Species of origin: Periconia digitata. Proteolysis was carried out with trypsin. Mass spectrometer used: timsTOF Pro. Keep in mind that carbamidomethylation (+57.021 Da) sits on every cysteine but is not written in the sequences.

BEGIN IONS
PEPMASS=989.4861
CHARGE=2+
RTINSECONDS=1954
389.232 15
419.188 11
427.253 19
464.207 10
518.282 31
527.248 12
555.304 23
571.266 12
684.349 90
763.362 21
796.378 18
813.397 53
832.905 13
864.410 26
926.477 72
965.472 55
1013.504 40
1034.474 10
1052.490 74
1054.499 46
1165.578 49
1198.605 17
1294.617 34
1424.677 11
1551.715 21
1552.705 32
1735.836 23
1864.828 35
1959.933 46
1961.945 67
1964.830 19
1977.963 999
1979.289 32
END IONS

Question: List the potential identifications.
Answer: LEALQEELSTTNMELEK - 0.99

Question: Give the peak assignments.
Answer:
mz,ion
389.232,y3
427.253,b4
518.282,y4
555.304,b5
684.349,b6
763.362,y6
796.378,b7-NH3
813.397,b7
832.905,y14(2+)
864.410,y7
926.477,b8
965.472,y8
1013.504,b9
1034.474,y9-H2O
1052.490,y9
1165.578,y10
1294.617,y11
1551.715,y13
1552.705,y13+i
1735.836,y15
1977.963,p

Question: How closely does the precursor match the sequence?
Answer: The mass error is -1.8 ppm, as the calculated m/z is 989.4879.

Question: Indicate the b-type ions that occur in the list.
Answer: b4, b5, b6, b7, b8 and b9.